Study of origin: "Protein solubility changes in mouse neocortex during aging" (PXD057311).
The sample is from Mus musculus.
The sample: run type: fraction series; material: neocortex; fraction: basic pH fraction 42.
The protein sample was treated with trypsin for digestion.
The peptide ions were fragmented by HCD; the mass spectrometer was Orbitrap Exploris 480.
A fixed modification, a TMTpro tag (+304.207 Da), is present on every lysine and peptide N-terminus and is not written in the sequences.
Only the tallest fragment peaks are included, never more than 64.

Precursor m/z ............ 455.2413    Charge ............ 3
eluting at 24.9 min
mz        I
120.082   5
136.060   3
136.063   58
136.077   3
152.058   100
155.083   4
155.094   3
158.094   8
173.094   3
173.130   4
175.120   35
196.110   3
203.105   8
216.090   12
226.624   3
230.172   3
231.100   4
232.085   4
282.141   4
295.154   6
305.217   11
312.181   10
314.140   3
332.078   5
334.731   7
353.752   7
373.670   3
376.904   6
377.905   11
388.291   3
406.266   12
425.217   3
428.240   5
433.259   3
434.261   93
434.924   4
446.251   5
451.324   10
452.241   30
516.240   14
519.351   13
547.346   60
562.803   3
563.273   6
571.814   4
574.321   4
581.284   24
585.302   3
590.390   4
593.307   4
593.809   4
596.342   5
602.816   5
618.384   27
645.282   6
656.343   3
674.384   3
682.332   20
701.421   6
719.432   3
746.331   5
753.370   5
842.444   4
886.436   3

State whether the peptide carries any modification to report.
Yes. Reportable: oxidation on M7.

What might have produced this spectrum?
ELATEGM[Oxidation]HR (0.99)

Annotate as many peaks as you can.
- 155.083: int. AT-H2O
- 158.094: y1-NH3+
- 173.094: int. AT
- 175.120: y1+
- 203.105: int. TE-CO
- 231.100: int. TE
- 295.154: y2-NH3+
- 305.217: intact tag
- 312.181: y2+
- 314.140: y5-H2O++
- 373.670: y6++
- 406.266: a1+
- 434.261: b1+
- 452.241: y4-CH4SO+
- 516.240: y4+
- 519.351: a2+
- 547.346: b2+
- 581.284: y5-CH4SO+
- 590.390: a3+
- 618.384: b3+
- 645.282: y5+
- 682.332: y6-CH4SO+
- 701.421: b4-H2O+
- 719.432: b4+
- 746.331: y6+
- 753.370: y7-CH4SO+

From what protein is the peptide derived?
Leucine--tRNA ligase, cytoplasmic (Lars1, Q8BMJ2), residues 839 to 847.

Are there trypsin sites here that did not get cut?
Missed sites: 0.

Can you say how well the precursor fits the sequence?
Using the theoretical m/z of 455.2368, one obtains an error of +9.8 ppm.